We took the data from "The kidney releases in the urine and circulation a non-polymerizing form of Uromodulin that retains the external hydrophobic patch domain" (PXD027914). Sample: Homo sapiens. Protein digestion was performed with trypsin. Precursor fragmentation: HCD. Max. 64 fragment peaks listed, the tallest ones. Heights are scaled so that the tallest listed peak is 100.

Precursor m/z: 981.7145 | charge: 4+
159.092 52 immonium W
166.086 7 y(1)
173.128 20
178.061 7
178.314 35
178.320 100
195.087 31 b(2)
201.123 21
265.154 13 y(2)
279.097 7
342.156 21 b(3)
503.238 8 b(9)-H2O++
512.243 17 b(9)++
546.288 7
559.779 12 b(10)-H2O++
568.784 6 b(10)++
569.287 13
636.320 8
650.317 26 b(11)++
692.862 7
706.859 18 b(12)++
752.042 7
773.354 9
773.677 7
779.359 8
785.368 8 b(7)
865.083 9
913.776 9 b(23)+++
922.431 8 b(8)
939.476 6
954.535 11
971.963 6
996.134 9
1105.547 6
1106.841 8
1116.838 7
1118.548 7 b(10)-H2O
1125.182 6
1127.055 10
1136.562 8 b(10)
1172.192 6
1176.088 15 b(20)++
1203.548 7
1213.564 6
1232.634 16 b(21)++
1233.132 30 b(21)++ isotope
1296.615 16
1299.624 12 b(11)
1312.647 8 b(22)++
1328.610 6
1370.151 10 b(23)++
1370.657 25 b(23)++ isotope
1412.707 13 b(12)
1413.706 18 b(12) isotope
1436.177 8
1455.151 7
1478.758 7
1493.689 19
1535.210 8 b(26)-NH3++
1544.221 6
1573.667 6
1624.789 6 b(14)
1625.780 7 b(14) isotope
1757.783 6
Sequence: GHFLSGWHTIYLPDC[Carbamidomethyl]RPLTVLC[Carbamidomethyl]DMDTDGGGWTVF, very likely
PTMs: carbamidomethylation on C15 and carbamidomethylation on C22
Chemical formula: C177H255N45O51S3
Intensity explained: 49%
Cleavages seen: 15 of 33
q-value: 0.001
Protein match: Ficolin-2 (FCN2, Q15485)
Position in protein: 112-145
Protein's organism: Homo sapiens
Neutral mass: 3922.829 Da